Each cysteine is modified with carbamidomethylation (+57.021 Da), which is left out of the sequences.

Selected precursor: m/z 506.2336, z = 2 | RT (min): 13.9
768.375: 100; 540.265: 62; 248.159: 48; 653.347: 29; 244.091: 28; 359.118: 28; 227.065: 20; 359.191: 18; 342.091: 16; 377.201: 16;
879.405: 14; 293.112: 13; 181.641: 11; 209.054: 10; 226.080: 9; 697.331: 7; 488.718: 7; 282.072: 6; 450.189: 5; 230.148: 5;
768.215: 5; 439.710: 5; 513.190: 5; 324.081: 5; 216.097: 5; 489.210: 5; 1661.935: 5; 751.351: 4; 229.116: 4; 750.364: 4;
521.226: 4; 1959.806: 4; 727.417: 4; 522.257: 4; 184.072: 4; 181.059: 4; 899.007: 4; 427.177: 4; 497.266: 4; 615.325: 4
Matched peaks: 248.16 y2, 377.20 y3, 540.27 y4, 653.35 y5, 768.38 y6, 244.09 b2, 359.12 b3, 230.15 y2-H2O, 359.19 y3-H2O, 522.26 y4-H2O, 750.36 y6-H2O, 751.35 y6-NH3, 879.41 y7-NH3, 439.71 y7-H2O++, 226.08 b2-H2O, 227.07 b2-NH3, 342.09 b3-NH3, 216.10 a2, 229.12 internal-DI, 293.11 internal-YE
Best match: DQDIYETK - 0.99
Formula: C43H66N10O18; Mass error: -3.0 ppm; Explained intensity: 80%; Bonds covered: 5 of 7; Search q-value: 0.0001; From protein: Nuclear protein STH1/NPS1 (STH1, P32597); Position in protein: 89-96; Residues whose order the peaks leave open: D1-Q2, T7-K8

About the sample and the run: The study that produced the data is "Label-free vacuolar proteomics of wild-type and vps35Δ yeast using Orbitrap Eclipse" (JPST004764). The sample under study is from Saccharomyces cerevisiae. Experimental condition: strain: BY4741; material: isolated vacuoles; genotype: vps35 deletion; time: stationary phase. Protease used: trypsin. Spectra were recorded on Orbitrap Eclipse using HCD fragmentation.